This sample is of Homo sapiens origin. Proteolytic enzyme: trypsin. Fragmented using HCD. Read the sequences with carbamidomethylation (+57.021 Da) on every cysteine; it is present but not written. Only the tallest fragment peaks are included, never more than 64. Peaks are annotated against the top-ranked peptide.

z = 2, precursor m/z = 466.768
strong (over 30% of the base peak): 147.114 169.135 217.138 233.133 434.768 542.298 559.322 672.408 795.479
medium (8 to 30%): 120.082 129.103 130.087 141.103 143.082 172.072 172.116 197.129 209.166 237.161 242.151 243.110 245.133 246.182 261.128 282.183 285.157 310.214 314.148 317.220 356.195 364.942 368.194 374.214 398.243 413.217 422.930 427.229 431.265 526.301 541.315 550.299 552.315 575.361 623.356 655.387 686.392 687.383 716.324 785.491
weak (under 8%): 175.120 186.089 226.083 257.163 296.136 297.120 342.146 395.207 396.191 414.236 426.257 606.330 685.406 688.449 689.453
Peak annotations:
mz,ion
672.408,y6
233.133,a2
434.768,precursor-CH4SO++
559.322,y5
147.114,y1
542.298,y5-NH3
261.128,b2
431.265,y4
427.229,int. LQNA
130.087,y1-NH3
242.151,int. LQ
129.103,y1-H2O
243.110,int. QN
785.491,y7
374.214,b3
285.157,int. NAV
356.195,int. LQN
317.220,y3
246.182,y2
655.387,y6-NH3
314.148,int. QNA
623.356,b6-CH4SO
552.315,b5-CH4SO
197.129,b2-CH4SO
310.214,b3-CH4SO
413.217,int. QNAV
414.236,y4-NH3
186.089,int. NA
Best candidate: M[Oxidation]LLQNAVK (firm, 99%)
Modified residues: oxidation on M1 | Elemental formula: C40H73N11O12S | Backbone bonds with an ion: 7 of 7 | Measured neutral mass: 931.521 Da | Residues the ladder does not order: none